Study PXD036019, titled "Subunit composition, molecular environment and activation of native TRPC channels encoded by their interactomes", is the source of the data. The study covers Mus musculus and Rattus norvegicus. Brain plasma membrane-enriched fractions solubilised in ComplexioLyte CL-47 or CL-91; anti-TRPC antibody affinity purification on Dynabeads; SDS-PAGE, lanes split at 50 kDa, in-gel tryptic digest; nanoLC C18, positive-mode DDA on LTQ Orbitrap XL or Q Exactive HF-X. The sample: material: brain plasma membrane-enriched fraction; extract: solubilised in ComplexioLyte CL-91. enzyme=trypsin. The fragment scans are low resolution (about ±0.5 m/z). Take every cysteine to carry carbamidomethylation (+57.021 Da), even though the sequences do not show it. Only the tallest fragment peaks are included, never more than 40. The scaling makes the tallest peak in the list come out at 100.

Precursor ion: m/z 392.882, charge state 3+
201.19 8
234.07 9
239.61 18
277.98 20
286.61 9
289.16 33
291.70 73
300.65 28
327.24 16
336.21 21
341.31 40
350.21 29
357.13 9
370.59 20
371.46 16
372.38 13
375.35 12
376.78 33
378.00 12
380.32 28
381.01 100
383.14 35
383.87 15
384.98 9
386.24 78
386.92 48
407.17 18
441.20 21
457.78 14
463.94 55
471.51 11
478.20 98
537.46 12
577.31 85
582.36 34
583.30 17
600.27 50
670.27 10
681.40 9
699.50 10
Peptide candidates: {"KLQTEVAEMK": "99%"}
Cleavages seen: 4 of 9
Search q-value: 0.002
Protein's organism: Rattus norvegicus
Neutral mass: 1175.624 Da
Identified fragments:
ion	m/z
y4++	239.61
y2	277.98
y5++	289.16
b5++	300.65
b6-H2O++	341.31
b6++	350.21
p-H2O+++	386.92
y3	407.17
b8-H2O++	441.20
y4	478.20
y5	577.31
b5	600.27
b6-H2O	681.40
b6	699.50